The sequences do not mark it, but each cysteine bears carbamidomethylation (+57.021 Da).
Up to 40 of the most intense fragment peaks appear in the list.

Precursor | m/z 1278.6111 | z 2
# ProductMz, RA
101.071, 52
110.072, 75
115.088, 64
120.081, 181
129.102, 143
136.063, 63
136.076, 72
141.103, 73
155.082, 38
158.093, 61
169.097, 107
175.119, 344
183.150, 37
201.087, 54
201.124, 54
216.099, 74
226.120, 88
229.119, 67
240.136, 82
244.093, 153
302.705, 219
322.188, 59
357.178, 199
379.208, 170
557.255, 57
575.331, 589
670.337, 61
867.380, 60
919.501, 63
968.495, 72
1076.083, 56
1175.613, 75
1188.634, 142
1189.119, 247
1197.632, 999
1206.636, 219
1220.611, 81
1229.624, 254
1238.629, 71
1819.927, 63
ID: no reliable match
Precursor neutral mass: 2555.208 Da

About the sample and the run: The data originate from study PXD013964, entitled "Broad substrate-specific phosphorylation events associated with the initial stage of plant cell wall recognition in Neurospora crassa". Sampled organism(s): Neurospora crassa. Recorded for this sample: strain: FGSC 2489; genotype: wild type; medium: Vogel's salts, pre-grown on 2% sucrose; treatment: D-xylose; dose: 2 mM; time: 2 minute; extract: IMAC phosphopeptide enrichment. Note that the instrument was Q Exactive.